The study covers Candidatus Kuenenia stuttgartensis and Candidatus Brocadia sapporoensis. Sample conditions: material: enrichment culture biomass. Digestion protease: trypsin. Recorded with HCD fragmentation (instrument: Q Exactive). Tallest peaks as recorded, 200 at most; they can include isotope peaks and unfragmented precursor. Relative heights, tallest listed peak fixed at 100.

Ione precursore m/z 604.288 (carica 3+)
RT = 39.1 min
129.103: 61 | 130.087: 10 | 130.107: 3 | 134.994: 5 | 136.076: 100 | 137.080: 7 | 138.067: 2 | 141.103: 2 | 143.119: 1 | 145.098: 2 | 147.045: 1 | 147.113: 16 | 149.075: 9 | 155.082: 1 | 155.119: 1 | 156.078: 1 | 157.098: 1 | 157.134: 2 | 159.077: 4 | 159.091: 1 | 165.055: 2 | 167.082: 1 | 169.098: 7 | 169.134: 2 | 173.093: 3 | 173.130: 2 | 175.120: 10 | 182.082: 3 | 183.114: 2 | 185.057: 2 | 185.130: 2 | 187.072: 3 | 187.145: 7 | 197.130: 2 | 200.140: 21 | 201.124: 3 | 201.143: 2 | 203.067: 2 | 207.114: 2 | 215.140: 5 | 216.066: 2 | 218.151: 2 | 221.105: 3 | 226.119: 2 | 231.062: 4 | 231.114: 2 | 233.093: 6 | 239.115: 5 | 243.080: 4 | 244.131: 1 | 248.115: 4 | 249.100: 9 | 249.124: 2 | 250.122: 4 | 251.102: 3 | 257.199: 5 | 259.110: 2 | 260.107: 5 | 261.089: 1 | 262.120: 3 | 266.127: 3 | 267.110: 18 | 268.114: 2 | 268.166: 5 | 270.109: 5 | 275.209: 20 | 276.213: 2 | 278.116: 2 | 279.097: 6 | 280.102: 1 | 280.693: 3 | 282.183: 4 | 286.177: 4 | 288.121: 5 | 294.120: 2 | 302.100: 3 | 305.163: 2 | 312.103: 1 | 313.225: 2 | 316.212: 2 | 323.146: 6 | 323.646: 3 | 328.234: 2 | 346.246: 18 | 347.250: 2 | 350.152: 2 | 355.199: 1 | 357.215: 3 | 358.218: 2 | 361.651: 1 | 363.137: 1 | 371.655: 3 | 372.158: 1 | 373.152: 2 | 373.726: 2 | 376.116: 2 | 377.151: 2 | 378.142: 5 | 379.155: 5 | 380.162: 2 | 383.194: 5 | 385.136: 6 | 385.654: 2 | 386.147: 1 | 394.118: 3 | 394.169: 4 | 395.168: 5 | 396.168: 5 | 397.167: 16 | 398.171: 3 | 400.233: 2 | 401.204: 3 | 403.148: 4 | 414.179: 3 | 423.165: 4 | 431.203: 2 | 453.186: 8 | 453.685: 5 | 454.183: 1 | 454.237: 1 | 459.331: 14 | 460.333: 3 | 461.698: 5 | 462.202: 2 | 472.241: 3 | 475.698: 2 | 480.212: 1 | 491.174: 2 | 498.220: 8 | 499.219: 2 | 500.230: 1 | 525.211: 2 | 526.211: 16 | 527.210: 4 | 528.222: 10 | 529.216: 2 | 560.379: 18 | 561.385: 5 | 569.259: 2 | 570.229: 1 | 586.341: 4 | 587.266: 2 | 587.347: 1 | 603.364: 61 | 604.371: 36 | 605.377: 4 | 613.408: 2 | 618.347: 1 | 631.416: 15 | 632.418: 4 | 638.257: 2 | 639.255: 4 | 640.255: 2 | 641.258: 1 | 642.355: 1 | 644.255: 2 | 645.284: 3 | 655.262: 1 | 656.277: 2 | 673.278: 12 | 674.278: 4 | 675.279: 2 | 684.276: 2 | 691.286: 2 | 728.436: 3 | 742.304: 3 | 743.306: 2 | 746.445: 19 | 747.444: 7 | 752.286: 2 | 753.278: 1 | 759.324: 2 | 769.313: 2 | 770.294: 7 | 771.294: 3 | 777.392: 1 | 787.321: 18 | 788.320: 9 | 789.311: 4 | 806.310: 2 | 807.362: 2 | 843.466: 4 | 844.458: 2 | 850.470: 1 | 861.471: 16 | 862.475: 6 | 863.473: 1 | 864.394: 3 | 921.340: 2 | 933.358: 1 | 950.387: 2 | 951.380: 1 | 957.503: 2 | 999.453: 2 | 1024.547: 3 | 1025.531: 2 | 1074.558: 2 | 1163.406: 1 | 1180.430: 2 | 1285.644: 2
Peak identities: [(147.113, "y1+ +K"), (275.209, "y2+ +K"), (346.246, "y3+ +A"), (459.331, "y4+ +L"), (560.379, "y5+ +T"), (280.693, "y5++"), (631.416, "y6+ +A"), (316.212, "y6++"), (746.445, "y7+ +D"), (373.726, "y7++"), (861.471, "y8+ +D"), (1285.644, "y11+ +FNY"), (260.107, "b2+ +MQ"), (397.167, "b3+ +H"), (526.211, "b4+ +E"), (673.278, "b5+ +F"), (787.321, "b6+ +N"), (394.169, "b6++"), (950.387, "b7+ +Y"), (475.698, "b7++"), (129.103, "y1-H2O+"), (130.087, "y1-NH3+"), (257.199, "y2-H2O+"), (328.234, "y3-H2O+"), (613.408, "y6-H2O+"), (728.436, "y7-H2O+"), (843.466, "y8-H2O+"), (243.080, "b2-NH3+"), (379.155, "b3-H2O+"), (655.262, "b5-H2O+"), (769.313, "b6-H2O+"), (770.294, "b6-NH3+"), (385.654, "b6-NH3++"), (933.358, "b7-NH3+"), (1163.406, "b9-NH3+"), (645.284, "a5+"), (759.324, "a6+"), (145.098, "int. AT-CO"), (155.082, "int. AT-H2O"), (157.134, "int. LA-CO"), (159.077, "int. DA-CO"), (173.093, "int. AT"), (185.130, "int. LA"), (187.072, "int. DA"), (187.145, "int. TL-CO"), (197.130, "int. TL-H2O"), (200.140, "int. AK"), (203.067, "int. DD-CO"), (215.140, "int. TL"), (231.062, "int. DD"), (239.115, "int. HE-CO"), (249.100, "int. HE-H2O"), (250.122, "int. NY-CO"), (251.102, "int. YD-CO"), (262.120, "int. FN"), (266.127, "int. QH"), (267.110, "int. HE"), (268.166, "int. ATL-H2O"), (270.109, "int. DAT-H2O"), (278.116, "int. NY"), (279.097, "int. YD"), (286.177, "int. ATL"), (288.121, "int. DAT"), (302.100, "int. DDA"), (313.225, "int. LAK"), (357.215, "int. ATLA"), (395.168, "int. QHE"), (396.168, "int. HEF-H2O"), (401.204, "int. DATL"), (403.148, "int. DDAT"), (414.179, "int. HEF"), (528.222, "int. HEFN"), (136.076, "imm. Y"), (130.107, "y1-H2O+ iso1"), (137.080, "imm. Y iso1"), (201.143, "int. AK iso1"), (268.114, "int. HE iso1"), (276.213, "y2+ iso1"), (280.102, "int. YD iso1"), (347.250, "y3+ iso1"), (358.218, "int. ATLA iso1"), (380.162, "b3-H2O+ iso1"), (398.171, "b3+ iso1"), (460.333, "y4+ iso1"), (527.210, "b4+ iso1"), (561.385, "y5+ iso1"), (632.418, "y6+ iso1"), (674.278, "b5+ iso1"), (675.279, "b5+ iso2"), (747.444, "y7+ iso1"), (771.294, "b6-NH3+ iso1"), (788.320, "b6+ iso1"), (862.475, "y8+ iso1"), (863.473, "y8+ iso2")]
Peptide: MQHEFNYDDATLAKK (prob. 99%)
Share of listed intensity explained: 65%
Backbone bonds with an ion: 13 of 14
Protein match: Formate--tetrahydrofolate ligase (ftsH, Q1PUK7)
Organism: Kuenenia stuttgartiensis
Residues the ladder does not order: M1-Q2